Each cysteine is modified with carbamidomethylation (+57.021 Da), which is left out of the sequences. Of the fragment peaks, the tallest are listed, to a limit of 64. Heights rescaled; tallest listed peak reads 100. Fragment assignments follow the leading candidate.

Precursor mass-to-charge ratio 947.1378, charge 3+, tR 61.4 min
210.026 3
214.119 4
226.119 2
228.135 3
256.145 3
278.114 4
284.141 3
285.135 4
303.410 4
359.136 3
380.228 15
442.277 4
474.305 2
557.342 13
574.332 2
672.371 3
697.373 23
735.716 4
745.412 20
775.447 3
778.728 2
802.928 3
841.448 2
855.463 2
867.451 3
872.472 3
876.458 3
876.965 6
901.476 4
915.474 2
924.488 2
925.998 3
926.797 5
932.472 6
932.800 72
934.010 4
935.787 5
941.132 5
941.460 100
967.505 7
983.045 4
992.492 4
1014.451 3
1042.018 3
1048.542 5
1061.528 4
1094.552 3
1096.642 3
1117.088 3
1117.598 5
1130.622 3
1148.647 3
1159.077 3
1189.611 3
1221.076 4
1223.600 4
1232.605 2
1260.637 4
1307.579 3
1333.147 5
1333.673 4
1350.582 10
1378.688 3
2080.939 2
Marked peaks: [(474.305, "y4"), (380.228, "y6++ +RE"), (745.412, "y13++"), (802.928, "y14++ +D"), (867.451, "y15++ +E"), (967.505, "y17++ +SI"), (278.114, "b2 +[Carbamyl]-AY"), (1350.582, "b11"), (2080.939, "b18"), (1333.147, "b23++"), (1189.611, "y10-NH3"), (1260.637, "y11-NH3"), (915.474, "y16-NH3++"), (1094.552, "y19-NH3++"), (1159.077, "y20-NH3++"), (1223.600, "y21-NH3++"), (941.132, "precursor-H2O+++"), (941.460, "precursor-NH3+++")]
Call: [Carbamyl]-AYVEEDRSIEDIVAQGFDRETVVR, 40%
Precursor neutral mass: 2838.392 Da

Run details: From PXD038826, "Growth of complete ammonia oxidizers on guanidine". The sample analysed here came from Candidatus Nitrospira inopinata. Proteolysis was carried out with trypsin. The fragmentation method was HCD, and the measurements were made on Q Exactive HF.